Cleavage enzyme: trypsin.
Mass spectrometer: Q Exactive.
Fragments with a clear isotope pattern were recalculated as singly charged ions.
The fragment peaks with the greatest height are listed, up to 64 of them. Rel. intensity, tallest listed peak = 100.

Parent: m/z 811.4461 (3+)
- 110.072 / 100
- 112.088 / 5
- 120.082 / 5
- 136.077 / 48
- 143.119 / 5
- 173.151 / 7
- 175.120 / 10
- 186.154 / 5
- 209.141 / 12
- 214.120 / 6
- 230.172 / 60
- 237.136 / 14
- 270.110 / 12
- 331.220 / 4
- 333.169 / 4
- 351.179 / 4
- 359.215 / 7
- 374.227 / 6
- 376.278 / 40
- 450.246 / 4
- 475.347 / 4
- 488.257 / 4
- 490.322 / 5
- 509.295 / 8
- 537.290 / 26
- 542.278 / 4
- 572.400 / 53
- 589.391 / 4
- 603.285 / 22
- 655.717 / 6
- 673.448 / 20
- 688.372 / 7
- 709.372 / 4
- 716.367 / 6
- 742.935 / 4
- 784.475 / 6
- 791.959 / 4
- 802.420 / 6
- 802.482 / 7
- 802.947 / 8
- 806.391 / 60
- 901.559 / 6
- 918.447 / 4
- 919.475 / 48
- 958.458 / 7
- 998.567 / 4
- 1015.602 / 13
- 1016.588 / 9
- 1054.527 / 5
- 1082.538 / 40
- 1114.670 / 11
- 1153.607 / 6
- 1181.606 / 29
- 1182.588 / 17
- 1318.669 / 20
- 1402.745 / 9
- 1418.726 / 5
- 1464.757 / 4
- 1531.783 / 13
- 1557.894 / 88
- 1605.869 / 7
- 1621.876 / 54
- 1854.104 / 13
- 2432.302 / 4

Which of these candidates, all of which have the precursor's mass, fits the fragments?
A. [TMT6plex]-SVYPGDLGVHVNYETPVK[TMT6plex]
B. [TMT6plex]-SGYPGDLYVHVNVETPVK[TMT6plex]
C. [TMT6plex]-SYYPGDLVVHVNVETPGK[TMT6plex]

Answer: B, [TMT6plex]-SGYPGDLYVHVNVETPVK[TMT6plex].

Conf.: very high, 99%
Explained peaks: 376.278 y1, 475.347 y2, 572.400 y3, 673.448 y4, 901.559 y6, 1015.602 y7, 1114.670 y8, 374.227 b2, 537.290 b3, 806.391 b6, 919.475 b7, 1082.538 b8, 1181.606 b9, 1318.669 b10, 709.372 b11²⁺, 1531.783 b12, 784.475 y5-H2O, 998.567 y7-NH3, 509.295 a3, 1153.607 a9, 209.141 internal VH-CO, 214.120 internal VN, 237.136 internal VH, 270.110 internal PGD, 351.179 internal HVN, 450.246 internal VHVN, 110.072 Imm-H, 136.077 Imm-Y, 230.172 tag ion